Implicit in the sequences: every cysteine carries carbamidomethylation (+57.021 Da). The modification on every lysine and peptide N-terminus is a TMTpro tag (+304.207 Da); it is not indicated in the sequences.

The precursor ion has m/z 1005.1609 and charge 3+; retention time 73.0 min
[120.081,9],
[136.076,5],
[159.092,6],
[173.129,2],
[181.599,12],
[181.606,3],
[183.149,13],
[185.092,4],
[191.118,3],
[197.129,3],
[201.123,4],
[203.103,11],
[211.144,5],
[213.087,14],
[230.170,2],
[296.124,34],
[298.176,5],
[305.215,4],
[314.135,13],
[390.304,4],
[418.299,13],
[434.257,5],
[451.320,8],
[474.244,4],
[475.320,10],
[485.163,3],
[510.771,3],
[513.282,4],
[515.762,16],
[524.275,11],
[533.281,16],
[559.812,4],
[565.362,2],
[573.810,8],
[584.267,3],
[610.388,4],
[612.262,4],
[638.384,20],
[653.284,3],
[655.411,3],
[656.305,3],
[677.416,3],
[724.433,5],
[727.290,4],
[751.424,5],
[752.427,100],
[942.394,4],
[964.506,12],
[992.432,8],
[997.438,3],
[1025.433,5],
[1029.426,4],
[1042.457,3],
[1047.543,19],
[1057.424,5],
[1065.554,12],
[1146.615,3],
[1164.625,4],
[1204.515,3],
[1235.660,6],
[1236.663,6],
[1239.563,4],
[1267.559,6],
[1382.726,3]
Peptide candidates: {"IGYNPDTVAFVPISGWNGDNM(ox)LEPS": 0.85, "IGYNPDTVAFVP(ox)ISGWNGDNMLEPS": 0.05}
PTMs: oxidation on M21 | Backbone bonds with an ion: 10 of 24 | From protein: Elongation factor 1-alpha 1 (Eef1a1, P10126) | Protein positions: 181-205 | Specificity: one end was not made by the enzyme | Order not fixed by the main ion series: P5-D6, V11-E23, P24-S25
Assignments, taking the likeliest candidate:
- 120.081: immonium F
- 136.076: immonium Y
- 159.092: immonium W
- 173.129: int. TV-CO
- 183.149: int. PI-CO
- 185.092: y2-H2O
- 197.129: int. VP
- 201.123: int. TV
- 203.103: y2
- 211.144: int. PI
- 213.087: int. PD
- 298.176: int. PIS
- 305.215: tag ion
- 314.135: y3-H2O
- 390.304: a1
- 418.299: b1
- 475.320: b2
- 610.388: a3
- 638.384: b3
- 724.433: a4
- 752.427: b4
- 964.506: b6
- 1047.543: b7-H2O
- 1065.554: b7
- 1146.615: b8-H2O
- 1164.625: b8
- 1235.660: b9
- 1236.663: b9 isotope
- 1382.726: b10

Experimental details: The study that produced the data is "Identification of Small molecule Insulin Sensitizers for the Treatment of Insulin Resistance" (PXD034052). The biological source of the sample is Mus musculus. The sample: multiplex: pooled TMTpro-16plex channels of mixed experimental conditions. enzyme=trypsin. Instrument and fragmentation method: Orbitrap Eclipse, HCD.